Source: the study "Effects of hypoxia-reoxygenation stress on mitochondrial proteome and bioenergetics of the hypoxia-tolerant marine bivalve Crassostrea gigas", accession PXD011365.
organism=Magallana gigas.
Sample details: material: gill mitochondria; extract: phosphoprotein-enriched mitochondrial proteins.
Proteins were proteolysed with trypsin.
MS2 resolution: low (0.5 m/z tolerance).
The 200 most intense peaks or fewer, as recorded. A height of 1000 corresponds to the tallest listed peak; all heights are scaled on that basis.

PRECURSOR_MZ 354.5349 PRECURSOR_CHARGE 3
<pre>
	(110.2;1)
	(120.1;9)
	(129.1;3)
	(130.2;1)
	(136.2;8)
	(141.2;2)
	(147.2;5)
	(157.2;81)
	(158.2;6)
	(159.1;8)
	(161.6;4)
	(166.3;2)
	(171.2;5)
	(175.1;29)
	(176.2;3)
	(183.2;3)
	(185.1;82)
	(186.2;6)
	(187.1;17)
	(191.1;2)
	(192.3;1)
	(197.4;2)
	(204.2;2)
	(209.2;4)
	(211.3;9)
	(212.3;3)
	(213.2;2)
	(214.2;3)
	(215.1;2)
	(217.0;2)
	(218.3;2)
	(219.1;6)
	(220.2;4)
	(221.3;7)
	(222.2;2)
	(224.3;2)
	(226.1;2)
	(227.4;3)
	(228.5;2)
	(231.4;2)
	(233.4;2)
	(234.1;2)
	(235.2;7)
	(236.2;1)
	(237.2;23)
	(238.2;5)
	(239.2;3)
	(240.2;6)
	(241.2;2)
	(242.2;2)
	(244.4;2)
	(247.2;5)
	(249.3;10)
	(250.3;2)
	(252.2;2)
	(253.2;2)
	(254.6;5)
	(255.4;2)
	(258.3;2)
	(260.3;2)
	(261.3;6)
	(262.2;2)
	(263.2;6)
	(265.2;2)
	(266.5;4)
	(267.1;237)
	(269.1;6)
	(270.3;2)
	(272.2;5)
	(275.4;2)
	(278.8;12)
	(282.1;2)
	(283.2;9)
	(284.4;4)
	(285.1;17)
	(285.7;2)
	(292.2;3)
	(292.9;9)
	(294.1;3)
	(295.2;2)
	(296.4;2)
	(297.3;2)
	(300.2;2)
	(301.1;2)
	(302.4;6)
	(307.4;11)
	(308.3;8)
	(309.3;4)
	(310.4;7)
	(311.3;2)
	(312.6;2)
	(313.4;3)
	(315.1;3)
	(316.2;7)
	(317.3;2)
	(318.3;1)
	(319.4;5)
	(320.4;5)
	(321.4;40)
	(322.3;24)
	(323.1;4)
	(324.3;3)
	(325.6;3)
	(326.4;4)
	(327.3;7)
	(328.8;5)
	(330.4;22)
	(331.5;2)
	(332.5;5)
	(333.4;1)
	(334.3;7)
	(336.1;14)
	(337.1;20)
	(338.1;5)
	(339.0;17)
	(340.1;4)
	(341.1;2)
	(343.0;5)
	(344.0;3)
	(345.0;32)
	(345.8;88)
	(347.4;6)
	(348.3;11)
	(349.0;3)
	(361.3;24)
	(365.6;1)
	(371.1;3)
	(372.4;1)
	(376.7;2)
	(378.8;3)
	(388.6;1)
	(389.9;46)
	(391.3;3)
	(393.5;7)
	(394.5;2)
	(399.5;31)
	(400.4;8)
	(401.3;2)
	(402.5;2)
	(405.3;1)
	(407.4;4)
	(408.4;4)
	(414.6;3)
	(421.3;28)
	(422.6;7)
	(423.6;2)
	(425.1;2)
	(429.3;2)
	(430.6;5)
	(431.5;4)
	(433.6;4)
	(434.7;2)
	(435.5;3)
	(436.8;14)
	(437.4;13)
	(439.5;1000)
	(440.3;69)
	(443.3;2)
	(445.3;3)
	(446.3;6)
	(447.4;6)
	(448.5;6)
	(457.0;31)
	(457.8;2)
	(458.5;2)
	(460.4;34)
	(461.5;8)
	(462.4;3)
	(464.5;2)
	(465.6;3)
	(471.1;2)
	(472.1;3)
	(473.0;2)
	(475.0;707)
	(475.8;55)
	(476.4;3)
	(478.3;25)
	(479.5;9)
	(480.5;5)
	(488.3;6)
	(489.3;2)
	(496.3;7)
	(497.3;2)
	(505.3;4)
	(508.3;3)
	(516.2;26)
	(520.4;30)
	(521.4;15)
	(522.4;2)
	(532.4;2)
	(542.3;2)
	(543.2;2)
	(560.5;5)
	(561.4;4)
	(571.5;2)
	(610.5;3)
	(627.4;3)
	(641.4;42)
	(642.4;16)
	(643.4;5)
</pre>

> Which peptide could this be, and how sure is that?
{"LAVHYGVFR": "secure, 99%"}

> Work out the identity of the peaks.
439.5 y7++
475.0 y8++
267.1 b3-NH3+
185.1 b2+
157.2 a2+ or y1-H2O+
389.9 y6++
175.1 y1+
478.3 y4+
479.5 y4+ 13C